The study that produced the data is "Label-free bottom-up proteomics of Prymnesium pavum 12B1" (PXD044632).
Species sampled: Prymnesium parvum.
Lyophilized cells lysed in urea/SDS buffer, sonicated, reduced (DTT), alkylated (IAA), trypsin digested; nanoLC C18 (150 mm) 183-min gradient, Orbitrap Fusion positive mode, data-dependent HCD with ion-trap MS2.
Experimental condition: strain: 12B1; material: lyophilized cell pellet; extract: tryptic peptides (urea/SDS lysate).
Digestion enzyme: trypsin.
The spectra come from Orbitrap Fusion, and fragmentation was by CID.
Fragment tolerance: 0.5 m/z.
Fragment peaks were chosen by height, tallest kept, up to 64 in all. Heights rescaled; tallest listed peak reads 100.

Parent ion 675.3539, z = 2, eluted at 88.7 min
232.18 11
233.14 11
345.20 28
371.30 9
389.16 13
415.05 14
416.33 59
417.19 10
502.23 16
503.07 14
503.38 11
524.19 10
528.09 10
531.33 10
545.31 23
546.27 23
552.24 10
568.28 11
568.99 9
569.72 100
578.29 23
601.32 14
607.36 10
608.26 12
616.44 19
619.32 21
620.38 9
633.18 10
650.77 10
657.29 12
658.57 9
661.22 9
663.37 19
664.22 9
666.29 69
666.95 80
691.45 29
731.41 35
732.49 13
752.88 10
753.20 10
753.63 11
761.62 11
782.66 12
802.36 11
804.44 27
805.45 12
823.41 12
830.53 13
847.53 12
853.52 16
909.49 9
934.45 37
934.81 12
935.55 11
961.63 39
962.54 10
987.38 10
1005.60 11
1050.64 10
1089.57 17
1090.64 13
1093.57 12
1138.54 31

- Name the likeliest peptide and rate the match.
  IFQMVDLSAPTK [0.99]

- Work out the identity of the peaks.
  666.29 prec-H2O++; 416.33 y4; 961.63 y9; 934.45 b8; 731.41 y7; 345.20 y3; 545.31 y10++; 619.32 b5; 616.44 y6; 1089.57 y10; 502.23 b4-H2O; 601.32 b5-H2O; 1090.64 y10 isotope; 389.16 b3; 732.49 y7 isotope; 830.53 y8; 847.53 b7; 1005.60 b9; 417.19 y4 isotope; 962.54 y9 isotope; 620.38 b5 isotope; 371.30 b3-H2O

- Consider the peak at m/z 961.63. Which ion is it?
  m/z 961.63 = y9; the last 9 residues (MVDLSAPTK), charge 1+.

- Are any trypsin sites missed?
  Zero.